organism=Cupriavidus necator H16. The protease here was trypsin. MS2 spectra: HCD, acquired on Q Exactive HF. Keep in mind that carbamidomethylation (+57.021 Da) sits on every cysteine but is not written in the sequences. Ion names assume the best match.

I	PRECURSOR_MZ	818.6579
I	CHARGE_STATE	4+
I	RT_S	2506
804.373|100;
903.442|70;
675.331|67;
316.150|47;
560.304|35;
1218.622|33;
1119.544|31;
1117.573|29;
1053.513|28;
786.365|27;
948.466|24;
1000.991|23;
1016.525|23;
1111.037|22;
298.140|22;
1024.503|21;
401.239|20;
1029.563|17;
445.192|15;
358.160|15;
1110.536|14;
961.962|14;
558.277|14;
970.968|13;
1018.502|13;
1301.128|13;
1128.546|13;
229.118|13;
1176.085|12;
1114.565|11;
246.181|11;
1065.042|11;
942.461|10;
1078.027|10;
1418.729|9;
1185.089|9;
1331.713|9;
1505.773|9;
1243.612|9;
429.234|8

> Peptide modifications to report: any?
Yes. Mods: deamidation on N25.

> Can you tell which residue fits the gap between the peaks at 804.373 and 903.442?
Spacing 99.069 -> valine (V), residue mass 99.068.

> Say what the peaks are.
229.118 internal DI, 246.181 y2, 298.140 b3-H2O, 316.150 b3, 358.160 internal DIE, 401.239 a4, 429.234 b4, 445.192 internal SDIE, 558.277 b5, 560.304 y5, 675.331 y6, 786.365 y7-H2O, 804.373 y7, 903.442 y8, 948.466 y26^3+, 1000.991 y19^2+, 1016.525 y9, 1018.502 b19-H2O^2+, 1024.503 y28^3+, 1053.513 y29^3+, 1065.042 y20^2+, 1078.027 b20^2+, 1114.565 y21^2+, 1117.573 y10, 1119.544 b21-H2O^2+, 1128.546 b21^2+, 1176.085 b22-H2O^2+, 1185.089 b22^2+, 1218.622 y11, 1243.612 y23^2+, 1301.128 y24^2+, 1331.713 y12, 1418.729 y13, 1505.773 y14

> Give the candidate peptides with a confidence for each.
LSDIELDEEVKPSSSHSSLTTLVEN[+0.9840]GQEVK
Probability correct: 99%

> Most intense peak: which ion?
The signal at m/z 804.373 corresponds to y7, namely the last 7 residues (ENGQEVK), charge 1+.

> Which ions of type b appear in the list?
b3, b4, b5, b20, b21 and b22.

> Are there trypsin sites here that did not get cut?
No site was missed.

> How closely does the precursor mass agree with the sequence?
Calculation gives m/z 818.6570, hence an error of +1.0 ppm.